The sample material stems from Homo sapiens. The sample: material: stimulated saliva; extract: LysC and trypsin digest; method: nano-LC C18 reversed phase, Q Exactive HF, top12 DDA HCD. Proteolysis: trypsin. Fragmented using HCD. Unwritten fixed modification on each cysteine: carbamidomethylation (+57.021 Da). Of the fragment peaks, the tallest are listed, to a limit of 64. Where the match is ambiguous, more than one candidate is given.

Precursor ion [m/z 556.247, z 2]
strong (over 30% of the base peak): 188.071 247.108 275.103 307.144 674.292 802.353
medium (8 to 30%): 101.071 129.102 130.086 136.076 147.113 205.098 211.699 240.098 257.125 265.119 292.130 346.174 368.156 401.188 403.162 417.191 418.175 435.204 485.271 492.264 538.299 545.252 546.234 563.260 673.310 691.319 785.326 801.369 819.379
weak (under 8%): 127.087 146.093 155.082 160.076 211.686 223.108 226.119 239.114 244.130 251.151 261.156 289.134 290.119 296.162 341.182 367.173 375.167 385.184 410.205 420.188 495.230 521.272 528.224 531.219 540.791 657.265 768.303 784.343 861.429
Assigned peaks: y1 = 147.113, y2 = 307.144, y3 = 435.204, y4 = 563.260, y5 = 691.319, y6 = 819.379, y1-H2O = 129.102, y1-NH3 = 130.086, y2-H2O = 289.134, y2-NH3 = 290.119, y3-H2O = 417.191, y3-NH3 = 418.175, y4-H2O = 545.252, y4-NH3 = 546.234, y5-NH3 = 674.292, y6-NH3 = 802.353, b2-H2O = 275.103, b3-H2O = 403.162, b4-H2O = 531.219, a2 = 265.119, internal QQ = 257.125, internal YQ = 292.130, internal QQQ = 385.184, internal YQQ = 420.188, Q immonium = 101.071, Y immonium = 136.076
Peptide candidates:
* [+42.0106]-SYQQQQCK, almost certain, 99%
Modified residues: acetylation on the N-terminus
Formula: C45H70N14O17S
Theoretical neutral mass: 1110.4764 Da
Backbone bonds with an ion: 6 of 7
Neutral mass: 1110.479 Da